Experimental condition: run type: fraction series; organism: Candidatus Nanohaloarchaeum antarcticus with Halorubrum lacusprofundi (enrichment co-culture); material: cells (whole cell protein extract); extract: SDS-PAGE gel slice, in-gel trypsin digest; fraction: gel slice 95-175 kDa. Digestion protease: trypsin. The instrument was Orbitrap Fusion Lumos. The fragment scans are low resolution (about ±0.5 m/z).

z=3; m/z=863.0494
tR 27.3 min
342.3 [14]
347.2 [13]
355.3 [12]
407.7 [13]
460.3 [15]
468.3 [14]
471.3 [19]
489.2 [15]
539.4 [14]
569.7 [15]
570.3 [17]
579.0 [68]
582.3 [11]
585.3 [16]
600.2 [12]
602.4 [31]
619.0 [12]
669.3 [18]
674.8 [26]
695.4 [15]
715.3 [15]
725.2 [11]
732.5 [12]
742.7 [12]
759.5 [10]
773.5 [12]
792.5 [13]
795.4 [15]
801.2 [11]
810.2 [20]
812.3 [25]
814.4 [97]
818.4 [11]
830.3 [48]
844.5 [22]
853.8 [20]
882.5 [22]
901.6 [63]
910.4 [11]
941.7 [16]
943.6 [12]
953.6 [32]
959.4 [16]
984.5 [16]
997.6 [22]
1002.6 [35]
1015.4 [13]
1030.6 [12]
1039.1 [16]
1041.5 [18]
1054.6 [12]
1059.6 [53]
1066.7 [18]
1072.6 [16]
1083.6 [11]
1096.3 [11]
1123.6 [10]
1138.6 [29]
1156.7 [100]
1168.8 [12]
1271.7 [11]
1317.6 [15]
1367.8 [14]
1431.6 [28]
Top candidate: IAAAM[+15.9949]QPDEEEDDPGTSPQELAEK, 99%
Modified residues: oxidation on M5
Calculated mass: 2586.1279 Da
Share of listed intensity explained: 45%
Backbone bonds with an ion: 10 of 23
Precursor neutral mass: 2586.126 Da
Stretches of unproven order: I1-Q6, P7-E9, E11-D12, S17-E20, A22-K24
Fragment assignments: 347.2 is y3; 407.7 is y7^2 or b8^2; 460.3 is y4; 579.0 is y11^2; 585.3 is b6-NH3; 602.4 is b6; 814.4 is b8 or y7; 901.6 is y8; 943.6 is b9; 984.5 is y18-H2O^2 or y9-H2O; 1002.6 is y9; 1059.6 is y10; 1072.6 is b10; 1138.6 is y11-H2O; 1156.7 is y11; 1271.7 is y12; 1431.6 is b13